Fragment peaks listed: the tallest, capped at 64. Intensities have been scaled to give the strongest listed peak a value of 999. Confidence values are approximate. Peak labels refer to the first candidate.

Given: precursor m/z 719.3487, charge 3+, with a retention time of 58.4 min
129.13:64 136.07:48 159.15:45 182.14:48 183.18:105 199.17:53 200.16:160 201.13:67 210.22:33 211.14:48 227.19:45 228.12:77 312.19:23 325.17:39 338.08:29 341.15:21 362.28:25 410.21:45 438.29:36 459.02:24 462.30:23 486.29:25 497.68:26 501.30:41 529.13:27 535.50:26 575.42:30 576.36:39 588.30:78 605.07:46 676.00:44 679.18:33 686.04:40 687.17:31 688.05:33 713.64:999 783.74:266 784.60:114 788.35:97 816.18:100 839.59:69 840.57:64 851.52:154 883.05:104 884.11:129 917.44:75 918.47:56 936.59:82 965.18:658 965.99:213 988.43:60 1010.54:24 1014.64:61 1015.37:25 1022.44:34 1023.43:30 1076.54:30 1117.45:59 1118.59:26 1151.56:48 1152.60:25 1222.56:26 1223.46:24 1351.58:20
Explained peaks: {"y2": 338.08, "y3": 501.30, "y4": 588.30, "y6": 788.35, "y7": 917.44, "y8": 988.43, "y9": 1117.45, "y13++": 816.18, "y14++": 851.52, "y16++": 936.59, "y17++": 965.18, "y18++": 1014.64, "b2": 228.12, "b2-H2O": 210.22, "b2-NH3": 211.14, "b4-NH3": 325.17, "b5-NH3": 438.29, "b11-NH3": 1151.56, "b12-NH3": 1222.56, "b13-NH3": 1351.58, "a2": 200.16, "precursor-H2O+++": 713.64, "imm Y": 136.07, "y7 M+1": 918.47, "y9 M+1": 1118.59, "b11-NH3 M+1": 1152.60, "b12-NH3 M+1": 1223.46}
Proposed peptides:
* QVGGLAEREVEAEAESYYR - 0.99
Mods: none
Molecular formula: C92H142N26O34
Bond coverage: 12 of 18
Neutral mass: 2155.024 Da

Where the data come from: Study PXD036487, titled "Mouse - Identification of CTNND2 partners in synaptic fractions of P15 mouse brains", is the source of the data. Material from Mus musculus was analysed. The sample: strain: Swiss; material: brain synaptic membrane fraction; time: postnatal day 15. Digestion was done with trypsin. Recorded with HCD fragmentation (instrument: Orbitrap Fusion). Fragment m/z values are accurate only to about 0.5.